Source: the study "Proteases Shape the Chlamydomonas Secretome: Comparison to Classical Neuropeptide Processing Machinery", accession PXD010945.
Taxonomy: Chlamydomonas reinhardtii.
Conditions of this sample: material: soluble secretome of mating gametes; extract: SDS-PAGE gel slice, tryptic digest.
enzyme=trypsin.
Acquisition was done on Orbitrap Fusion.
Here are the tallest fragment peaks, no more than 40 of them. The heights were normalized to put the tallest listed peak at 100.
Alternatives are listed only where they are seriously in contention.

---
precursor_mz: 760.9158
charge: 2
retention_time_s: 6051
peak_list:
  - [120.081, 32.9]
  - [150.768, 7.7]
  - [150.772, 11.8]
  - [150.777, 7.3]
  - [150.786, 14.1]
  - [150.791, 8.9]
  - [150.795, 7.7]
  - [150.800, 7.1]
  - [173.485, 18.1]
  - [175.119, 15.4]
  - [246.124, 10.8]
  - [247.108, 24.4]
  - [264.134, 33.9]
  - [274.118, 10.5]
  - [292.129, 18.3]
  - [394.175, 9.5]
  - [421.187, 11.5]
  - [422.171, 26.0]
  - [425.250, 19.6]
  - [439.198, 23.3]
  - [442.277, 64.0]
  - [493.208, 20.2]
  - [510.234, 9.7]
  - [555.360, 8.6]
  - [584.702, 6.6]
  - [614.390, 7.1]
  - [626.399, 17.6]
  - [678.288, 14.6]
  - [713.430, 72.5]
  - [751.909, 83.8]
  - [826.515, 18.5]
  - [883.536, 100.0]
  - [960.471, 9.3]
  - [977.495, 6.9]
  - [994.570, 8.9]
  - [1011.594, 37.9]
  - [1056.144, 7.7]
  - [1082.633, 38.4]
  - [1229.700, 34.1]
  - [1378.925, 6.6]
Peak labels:
120.081	immonium F
175.119	y1
264.134	a2
274.118	b2-H2O
292.129	b2
421.187	b3-H2O
422.171	b3-NH3
425.250	y4-NH3
439.198	b3
442.277	y4
493.208	b4-NH3
510.234	b4
555.360	y5
626.399	y6
678.288	b6-NH3
713.430	y7
751.909	parent-H2O^2
826.515	y8
883.536	y9
994.570	y10-NH3
1011.594	y10
1082.633	y11
1229.700	y12
Possible identities:
* QYFAQGISALPGLR, near certain, 99%
Mods: none
Formula: C70H109N19O19
Theoretical neutral mass: 1519.8147 Da
Intensity explained: 81%
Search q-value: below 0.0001
Taxon: Chlamydomonas reinhardtii
Precursor neutral mass: 1519.817 Da
Order not shown by the fragments: Q1-Y2, P11-L13